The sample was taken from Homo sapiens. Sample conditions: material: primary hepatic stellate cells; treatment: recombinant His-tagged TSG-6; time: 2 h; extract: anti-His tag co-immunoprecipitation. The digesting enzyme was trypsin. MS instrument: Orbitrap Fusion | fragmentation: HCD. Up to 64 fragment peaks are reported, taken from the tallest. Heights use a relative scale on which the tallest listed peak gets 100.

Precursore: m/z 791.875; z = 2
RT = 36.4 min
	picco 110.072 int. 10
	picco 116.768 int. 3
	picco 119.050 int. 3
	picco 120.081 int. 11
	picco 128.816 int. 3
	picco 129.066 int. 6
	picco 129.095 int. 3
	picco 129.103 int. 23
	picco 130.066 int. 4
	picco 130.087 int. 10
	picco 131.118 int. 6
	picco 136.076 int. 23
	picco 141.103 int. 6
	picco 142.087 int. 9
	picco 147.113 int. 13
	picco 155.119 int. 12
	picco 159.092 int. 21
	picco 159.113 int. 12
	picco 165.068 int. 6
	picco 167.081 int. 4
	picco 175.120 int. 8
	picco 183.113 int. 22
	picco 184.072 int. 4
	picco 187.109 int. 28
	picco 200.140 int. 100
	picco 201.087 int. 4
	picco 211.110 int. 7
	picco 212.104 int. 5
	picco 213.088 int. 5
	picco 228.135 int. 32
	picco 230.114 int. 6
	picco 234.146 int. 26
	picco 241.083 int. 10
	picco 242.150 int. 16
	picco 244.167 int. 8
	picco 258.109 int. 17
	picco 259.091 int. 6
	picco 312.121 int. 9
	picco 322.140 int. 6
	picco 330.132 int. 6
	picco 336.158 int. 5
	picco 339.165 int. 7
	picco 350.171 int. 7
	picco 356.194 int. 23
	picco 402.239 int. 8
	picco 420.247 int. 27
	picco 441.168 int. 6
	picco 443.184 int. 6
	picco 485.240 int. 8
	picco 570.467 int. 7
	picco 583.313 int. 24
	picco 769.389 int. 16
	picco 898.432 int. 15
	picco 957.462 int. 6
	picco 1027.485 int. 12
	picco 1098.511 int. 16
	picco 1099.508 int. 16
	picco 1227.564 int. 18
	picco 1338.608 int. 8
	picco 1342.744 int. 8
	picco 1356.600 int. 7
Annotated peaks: 129.103 y1-H2O | 130.087 y1-NH3 | 136.076 immonium Y | 147.113 y1 | 159.092 immonium W | 200.140 a2 | 201.087 int(EA) | 211.110 b2-NH3 | 228.135 b2 | 230.114 int(QE-CO) | 234.146 y2 | 241.083 int(EE-H2O) | 242.150 int(LQ) | 258.109 int(QE) | 259.091 int(EE) | 312.121 int(EAE-H2O) | 330.132 int(EAE) | 339.165 b3-NH3 | 350.171 int(YK(+58.01)) | 356.194 b3 | 402.239 y3-H2O | 420.247 y3 | 485.240 b4 | 583.313 y4 | 769.389 y5 | 898.432 y6 | 1027.485 y7 | 1098.511 y8 | 1099.508 y8 isotope | 1227.564 y9 | 1338.608 y10-NH3
What it could be:
- NLQEAEEWYK(+58.01)SK [moderate, 75%]